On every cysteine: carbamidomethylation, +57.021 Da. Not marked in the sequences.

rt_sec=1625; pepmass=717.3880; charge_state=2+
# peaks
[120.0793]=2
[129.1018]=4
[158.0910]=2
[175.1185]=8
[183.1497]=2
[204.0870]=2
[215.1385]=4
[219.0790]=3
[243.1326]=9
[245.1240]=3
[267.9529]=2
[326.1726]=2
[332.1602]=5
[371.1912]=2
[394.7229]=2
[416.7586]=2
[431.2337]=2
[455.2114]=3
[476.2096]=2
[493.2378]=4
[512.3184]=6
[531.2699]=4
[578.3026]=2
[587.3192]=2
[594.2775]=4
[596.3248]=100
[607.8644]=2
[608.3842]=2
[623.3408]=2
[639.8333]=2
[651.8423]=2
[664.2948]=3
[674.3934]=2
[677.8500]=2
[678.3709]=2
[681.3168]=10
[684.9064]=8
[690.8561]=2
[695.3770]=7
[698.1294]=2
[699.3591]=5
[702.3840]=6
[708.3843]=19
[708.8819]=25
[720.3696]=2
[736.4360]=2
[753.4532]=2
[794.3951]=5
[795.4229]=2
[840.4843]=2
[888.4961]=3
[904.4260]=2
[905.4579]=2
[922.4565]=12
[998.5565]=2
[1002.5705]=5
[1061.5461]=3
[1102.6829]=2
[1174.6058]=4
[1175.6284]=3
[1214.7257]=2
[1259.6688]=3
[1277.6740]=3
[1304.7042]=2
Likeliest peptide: LELRQLSTGSSSR
Assignment confidence: 0.99
Monoisotopic mass: 1432.7634 Da
Intensity explained: 73%
Neutral mass: 1432.761 Da
Order not shown by the fragments: L1-E2, L3-R4
Peak annotations: y1 (175.1185), y5 (493.2378), y6 (594.2775), y7 (681.3168), y8 (794.3951), y9 (922.4565), y11++ (596.3248), b2 (243.1326), b4 (512.3184), b6 (753.4532), b7 (840.4843), b9 (998.5565), b12 (1259.6688), y1-NH3 (158.0910), y2-NH3 (245.1240), y3-NH3 (332.1602), y5-NH3 (476.2096), y7-NH3 (664.2948), y10-NH3 (1061.5461), y10-NH3++ (531.2699), y11-NH3 (1174.6058), y11-H2O++ (587.3192), y12-H2O++ (651.8423), b5-NH3 (623.3408), b6-NH3 (736.4360), b11-NH3++ (578.3026), a2 (215.1385), p-H2O++ (708.3843), p-NH3++ (708.8819)

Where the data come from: Sample conditions: run type: standard. Fragmentation method: HCD. These are synthetic peptides, not a digest.